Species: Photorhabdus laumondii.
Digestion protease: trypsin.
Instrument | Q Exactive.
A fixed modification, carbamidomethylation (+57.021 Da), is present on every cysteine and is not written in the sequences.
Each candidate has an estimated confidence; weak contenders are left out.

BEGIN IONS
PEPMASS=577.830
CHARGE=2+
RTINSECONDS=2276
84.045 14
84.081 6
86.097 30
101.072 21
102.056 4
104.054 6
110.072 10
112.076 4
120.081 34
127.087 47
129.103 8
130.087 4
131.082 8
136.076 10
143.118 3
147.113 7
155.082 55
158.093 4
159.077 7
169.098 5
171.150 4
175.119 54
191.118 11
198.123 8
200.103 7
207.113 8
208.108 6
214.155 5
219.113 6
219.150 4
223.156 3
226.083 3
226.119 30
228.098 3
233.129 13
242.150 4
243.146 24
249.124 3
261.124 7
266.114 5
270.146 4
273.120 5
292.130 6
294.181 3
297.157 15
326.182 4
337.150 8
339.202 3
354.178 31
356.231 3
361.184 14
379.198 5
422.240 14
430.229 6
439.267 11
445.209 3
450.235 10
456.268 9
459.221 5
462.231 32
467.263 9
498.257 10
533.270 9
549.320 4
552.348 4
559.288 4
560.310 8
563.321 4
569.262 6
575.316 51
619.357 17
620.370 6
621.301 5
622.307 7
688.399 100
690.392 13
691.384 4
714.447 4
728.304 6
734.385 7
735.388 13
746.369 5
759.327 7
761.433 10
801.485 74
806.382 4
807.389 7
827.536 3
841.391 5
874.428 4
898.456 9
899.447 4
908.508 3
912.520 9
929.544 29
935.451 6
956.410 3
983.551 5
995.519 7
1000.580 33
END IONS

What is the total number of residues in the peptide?
It contains 11 residues.

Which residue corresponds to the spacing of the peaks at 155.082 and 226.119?
The two peaks differ by 71.037; this matches alanine (A), residue mass 71.037.

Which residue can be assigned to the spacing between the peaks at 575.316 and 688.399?
The difference is 113.083, which corresponds to leucine or isoleucine (L/I), residue mass 113.084.

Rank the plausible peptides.
GPAQILLTGER 99%

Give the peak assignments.
  84.045 imm(E-H2O)
  86.097 imm(L/I)
  101.072 imm(Q)
  102.056 imm(E)
  127.087 a2
  131.082 TG-CO internal
  155.082 b2
  158.093 y1-NH3
  159.077 TG internal
  169.098 PA internal
  175.119 y1
  198.123 a3
  200.103 AQ internal
  208.108 b3-H2O
  214.155 QI-CO internal
  226.119 b3
  242.150 QI internal
  297.157 PAQ internal
  326.182 a4
  337.150 b4-NH3
  354.178 b4
  361.184 y3
  439.267 a5
  445.209 y4-NH3
  450.235 b5-NH3
  456.268 y8-H2O++
  462.231 y4
  467.263 b5
  549.320 y10++
  563.321 b6-NH3
  575.316 y5
  688.399 y6
  801.485 y7
  912.520 y8-NH3
  929.544 y8
  983.551 y9-NH3
  1000.580 y9